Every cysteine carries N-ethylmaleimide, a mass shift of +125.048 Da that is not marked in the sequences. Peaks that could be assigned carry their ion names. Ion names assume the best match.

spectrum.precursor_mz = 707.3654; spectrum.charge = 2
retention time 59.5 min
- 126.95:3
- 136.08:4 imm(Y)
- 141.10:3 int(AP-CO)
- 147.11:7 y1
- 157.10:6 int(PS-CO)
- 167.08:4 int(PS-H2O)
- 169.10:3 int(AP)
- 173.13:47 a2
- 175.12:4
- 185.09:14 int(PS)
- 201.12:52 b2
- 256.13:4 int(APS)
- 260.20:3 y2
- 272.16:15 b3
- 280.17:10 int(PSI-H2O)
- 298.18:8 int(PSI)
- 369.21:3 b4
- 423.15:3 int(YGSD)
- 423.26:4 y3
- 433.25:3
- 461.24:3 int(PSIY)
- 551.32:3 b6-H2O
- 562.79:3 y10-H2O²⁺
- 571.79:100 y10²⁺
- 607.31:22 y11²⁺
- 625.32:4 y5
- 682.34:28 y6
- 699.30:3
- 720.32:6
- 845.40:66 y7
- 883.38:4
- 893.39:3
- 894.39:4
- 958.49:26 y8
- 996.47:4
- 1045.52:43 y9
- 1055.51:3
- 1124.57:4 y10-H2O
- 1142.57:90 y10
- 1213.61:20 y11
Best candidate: SLAPSIYGSDYIK
Posterior probability: 99%
Next best: none close
PTMs: none
Elemental formula: C65H100N14O21
Precursor error: -1.8 ppm
Cleavages seen: 10 of 12
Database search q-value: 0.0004
Residues the ladder does not order: S1-L2, S9-D10

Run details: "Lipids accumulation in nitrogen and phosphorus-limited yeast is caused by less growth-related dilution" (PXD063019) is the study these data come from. The study's record names Yarrowia lipolytica and Rhodotorula toruloides. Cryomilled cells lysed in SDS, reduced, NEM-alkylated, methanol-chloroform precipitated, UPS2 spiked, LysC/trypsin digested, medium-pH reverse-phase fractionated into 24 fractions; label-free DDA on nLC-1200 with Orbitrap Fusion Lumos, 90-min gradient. The enzyme used for digestion was trypsin. Tandem mass spectra were obtained by HCD.